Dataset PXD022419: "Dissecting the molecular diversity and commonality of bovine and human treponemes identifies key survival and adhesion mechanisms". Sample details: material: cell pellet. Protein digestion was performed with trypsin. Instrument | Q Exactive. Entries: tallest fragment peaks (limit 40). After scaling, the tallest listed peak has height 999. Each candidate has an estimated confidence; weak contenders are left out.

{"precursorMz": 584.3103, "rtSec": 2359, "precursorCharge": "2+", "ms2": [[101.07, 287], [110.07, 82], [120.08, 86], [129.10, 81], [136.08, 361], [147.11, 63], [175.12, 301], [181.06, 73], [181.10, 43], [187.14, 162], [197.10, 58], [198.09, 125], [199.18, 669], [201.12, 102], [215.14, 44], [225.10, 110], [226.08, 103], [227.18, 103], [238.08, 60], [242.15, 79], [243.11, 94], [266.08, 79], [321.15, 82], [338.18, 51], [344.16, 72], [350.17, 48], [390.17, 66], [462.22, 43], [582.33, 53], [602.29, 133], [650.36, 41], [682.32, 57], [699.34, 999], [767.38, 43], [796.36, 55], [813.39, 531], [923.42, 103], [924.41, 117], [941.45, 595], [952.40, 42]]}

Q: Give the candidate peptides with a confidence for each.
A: LIQNPTYYR (confidence 0.99)

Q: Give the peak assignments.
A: 175.12 -> y1+; 338.18 -> y2+; 602.29 -> y4+; 699.34 -> y5+; 350.17 -> y5++; 813.39 -> y6+; 941.45 -> y7+; 227.18 -> b2+; 321.15 -> y2-NH3+; 682.32 -> y5-NH3+; 796.36 -> y6-NH3+; 924.41 -> y7-NH3+; 462.22 -> y7-H2O++; 199.18 -> a2+; 242.15 -> IQ internal; 243.11 -> QN internal; 101.07 -> imm(Q); 136.08 -> imm(Y)

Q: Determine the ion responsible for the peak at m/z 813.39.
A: Assignment for m/z 813.39: y6+, i.e. the last 6 residues (NPTYYR), charge 1+.